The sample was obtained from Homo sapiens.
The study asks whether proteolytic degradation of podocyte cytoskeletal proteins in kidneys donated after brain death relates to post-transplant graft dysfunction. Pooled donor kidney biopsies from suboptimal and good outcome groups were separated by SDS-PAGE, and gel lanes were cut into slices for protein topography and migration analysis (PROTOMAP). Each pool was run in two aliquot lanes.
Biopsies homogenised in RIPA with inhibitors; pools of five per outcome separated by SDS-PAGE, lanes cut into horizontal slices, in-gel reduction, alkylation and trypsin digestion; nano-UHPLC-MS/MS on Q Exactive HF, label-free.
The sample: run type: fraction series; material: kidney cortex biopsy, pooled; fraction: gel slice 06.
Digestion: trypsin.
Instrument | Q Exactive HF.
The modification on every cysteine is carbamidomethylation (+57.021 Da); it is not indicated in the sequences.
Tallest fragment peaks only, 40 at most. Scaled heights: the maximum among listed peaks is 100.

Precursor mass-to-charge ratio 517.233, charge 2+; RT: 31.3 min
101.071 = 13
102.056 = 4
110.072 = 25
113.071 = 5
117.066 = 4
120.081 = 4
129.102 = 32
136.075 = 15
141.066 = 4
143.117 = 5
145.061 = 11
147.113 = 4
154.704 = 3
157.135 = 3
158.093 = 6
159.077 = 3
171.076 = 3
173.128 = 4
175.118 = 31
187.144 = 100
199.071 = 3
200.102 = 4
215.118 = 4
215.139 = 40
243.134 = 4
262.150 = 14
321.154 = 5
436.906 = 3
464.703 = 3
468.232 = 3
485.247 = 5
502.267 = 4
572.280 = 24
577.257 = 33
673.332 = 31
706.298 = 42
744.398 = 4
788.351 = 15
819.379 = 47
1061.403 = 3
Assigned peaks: 175.118 (y1 +R) | 485.247 (y3 +FY) | 572.280 (y4 +S) | 673.332 (y5 +T) | 788.351 (y6 +D) | 145.061 (b2 +SG) | 158.093 (y1-17) | 321.154 (y2-17) | 468.232 (y3-17) | 464.703 (y8-18^2) | 117.066 (a2) | 120.081 (Imm-F) | 136.075 (Imm-Y)
Matches:
  SGTDTSFYR 99%
Modified residues: none | Chemical formula: C44H64N12O17 | Theoretical neutral mass: 1032.4512 Da | Matched intensity: 28% | Bond coverage: 6 of 8 | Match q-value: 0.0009 | Taxon: Homo sapiens | Residues the ladder does not order: S1-G2, F7-Y8